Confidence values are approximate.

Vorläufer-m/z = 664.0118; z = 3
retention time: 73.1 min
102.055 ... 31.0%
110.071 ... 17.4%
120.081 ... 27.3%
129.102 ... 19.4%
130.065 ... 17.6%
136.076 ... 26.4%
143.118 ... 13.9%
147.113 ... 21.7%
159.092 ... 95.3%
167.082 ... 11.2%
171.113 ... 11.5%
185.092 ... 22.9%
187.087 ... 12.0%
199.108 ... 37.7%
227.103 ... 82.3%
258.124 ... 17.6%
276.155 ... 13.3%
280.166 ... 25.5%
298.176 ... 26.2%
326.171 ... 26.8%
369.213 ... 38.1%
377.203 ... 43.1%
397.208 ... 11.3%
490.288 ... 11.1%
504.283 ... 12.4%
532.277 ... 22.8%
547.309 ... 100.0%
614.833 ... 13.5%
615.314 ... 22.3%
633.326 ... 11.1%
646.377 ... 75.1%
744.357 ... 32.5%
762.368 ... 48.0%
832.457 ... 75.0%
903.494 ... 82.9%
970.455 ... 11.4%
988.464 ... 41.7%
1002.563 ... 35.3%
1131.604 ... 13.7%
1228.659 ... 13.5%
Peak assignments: y1 = 147.113, y2 = 276.155, y3 = 377.203, y4 = 490.288, y5 = 547.309, y6 = 646.377, y7 = 832.457, y8 = 903.494, y9 = 1002.563, y10 = 1131.604, y11 = 1228.659, y11^2+ = 614.833, b2 = 185.092, b3 = 298.176, b4 = 369.213, b5 = 532.277, b6 = 633.326, b7 = 762.368, b9 = 988.464, y1-18 = 129.102, b2-18 = 167.082, b3-18 = 280.166, b6-18 = 615.314, b7-18 = 744.357, b9-18 = 970.455, a5 = 504.283, internal VA-28 = 143.118, internal VA = 171.113, internal EP-28 = 199.108, internal EP = 227.103, internal AW = 258.124, internal PEV = 326.171, internal PEVA = 397.208, immonium E = 102.055, immonium Y = 136.076, immonium W = 159.092
Interpretation: PSIAYTEPEVAWVGLTEK, probability 0.99
Formula: C92H140N20O29; Calculated monoisotopic mass: 1989.0095 Da; Precursor error: +2.0 ppm; Share of listed intensity explained: 94%; Cleavages seen: 16 of 17; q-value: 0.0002; Precursor neutral mass: 1989.014 Da

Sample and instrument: The digestion used trypsin. Fragmentation used: HCD.